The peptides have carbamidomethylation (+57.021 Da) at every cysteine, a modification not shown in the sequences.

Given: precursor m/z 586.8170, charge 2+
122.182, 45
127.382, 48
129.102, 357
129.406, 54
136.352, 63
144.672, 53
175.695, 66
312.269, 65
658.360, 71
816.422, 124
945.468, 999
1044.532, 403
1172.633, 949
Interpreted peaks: 658.36 is y6, 816.42 is y8, 945.47 is y9, 1044.53 is y10, 1172.63 is precursor
Leading candidate: KVESAEVASPR
P(correct): 0.90
Other contenders: none in contention
PTMs: none
Calculated mass: 1171.6197 Da
Precursor mass error: -0.2 ppm
Explained intensity: 77%
Bond coverage: 4 of 10
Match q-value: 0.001
Observed mass: 1171.619 Da

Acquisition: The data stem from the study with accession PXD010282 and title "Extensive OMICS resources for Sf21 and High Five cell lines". The study covers Spodoptera frugiperda and Trichoplusia ni. Sample conditions: strain: High Five; material: cells; extract: tryptic peptides, high pH reversed-phase prefractionated; method: MaxQuant Andromeda peak list, HCD FTMS. Protein digestion was performed with trypsin. These are deconvoluted peaks, so an ion of higher charge, the precursor included, can appear at its 1+ m/z.